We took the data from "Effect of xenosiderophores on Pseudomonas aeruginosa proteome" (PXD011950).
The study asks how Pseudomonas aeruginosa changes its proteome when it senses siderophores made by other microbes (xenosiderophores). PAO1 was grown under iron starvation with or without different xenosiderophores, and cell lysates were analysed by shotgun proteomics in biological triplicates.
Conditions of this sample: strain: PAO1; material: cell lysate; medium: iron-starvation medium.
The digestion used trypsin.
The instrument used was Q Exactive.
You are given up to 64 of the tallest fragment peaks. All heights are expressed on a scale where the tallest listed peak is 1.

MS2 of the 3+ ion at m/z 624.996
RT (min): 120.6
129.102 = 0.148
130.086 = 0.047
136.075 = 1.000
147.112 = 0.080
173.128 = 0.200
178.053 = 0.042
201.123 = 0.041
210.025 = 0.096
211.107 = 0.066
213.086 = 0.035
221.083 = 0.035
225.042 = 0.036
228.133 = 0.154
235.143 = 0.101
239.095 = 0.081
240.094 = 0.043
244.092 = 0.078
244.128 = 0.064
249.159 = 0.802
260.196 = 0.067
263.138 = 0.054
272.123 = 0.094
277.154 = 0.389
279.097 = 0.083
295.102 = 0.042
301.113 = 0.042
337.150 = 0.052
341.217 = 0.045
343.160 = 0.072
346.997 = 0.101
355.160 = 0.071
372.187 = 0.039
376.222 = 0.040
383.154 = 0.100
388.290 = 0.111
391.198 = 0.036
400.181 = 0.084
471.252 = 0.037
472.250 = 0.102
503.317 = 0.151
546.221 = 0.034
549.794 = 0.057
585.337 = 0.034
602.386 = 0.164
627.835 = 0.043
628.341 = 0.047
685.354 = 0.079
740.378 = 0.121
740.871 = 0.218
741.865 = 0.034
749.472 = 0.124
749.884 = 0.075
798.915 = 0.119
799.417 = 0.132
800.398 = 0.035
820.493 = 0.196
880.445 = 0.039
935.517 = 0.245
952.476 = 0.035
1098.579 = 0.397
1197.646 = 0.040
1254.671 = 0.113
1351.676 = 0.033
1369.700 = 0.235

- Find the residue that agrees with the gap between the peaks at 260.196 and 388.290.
  Peak-to-peak difference 128.094; matches lysine (K), residue mass 128.095.

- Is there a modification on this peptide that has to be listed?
  No.

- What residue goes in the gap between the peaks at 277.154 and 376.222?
  gap=99.068; residue=valine (V); residue mass=99.068

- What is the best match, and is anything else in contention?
  LYVQDGVYDAFVDKLK (99%)

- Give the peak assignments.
  y1-H2O at 129.102 | y1-NH3 at 130.086 | imm. Y at 136.075 | y1 at 147.112 | int(VQ) at 228.133 | int(YV-CO) at 235.143 | int(QD) at 244.092 | int(DK) at 244.128 | a2 at 249.159 | y2 at 260.196 | int(YV) at 263.138 | int(DGV) at 272.123 | b2 at 277.154 | int(YD) at 279.097 | int(QDG) at 301.113 | int(VQD) at 343.160 | b3 at 376.222 | y3 at 388.290 | int(YVQ) at 391.198 | int(VQDG) at 400.181 | y4 at 503.317 | y9++ at 549.794 | y5 at 602.386 | y11++ at 627.835 | y11++ 13C at 628.341 | y12++ at 685.354 | y13-H2O++ at 740.378 | y13-NH3++ at 740.871 | y14++ at 798.915 | y14++ 13C at 799.417 | y7 at 820.493 | y15++ at 880.445 | y8 at 935.517 | y9 at 1098.579 | y10 at 1197.646 | y11 at 1254.671 | y12-H2O at 1351.676 | y12 at 1369.700

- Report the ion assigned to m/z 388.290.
  You are looking at y3 at m/z 388.290, which corresponds to the last 3 residues (KLK), charge 1+.

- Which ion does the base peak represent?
  m/z 136.075 is identified as imm. Y, representing the immonium ion of tyrosine.

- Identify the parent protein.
  Glutarate-semialdehyde dehydrogenase (davD, Q9I6M5), residues 295 to 310.

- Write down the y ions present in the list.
  y1, y2, y3, y4, y5, y7, y8, y9, y10, y11, y12, y14 and y15.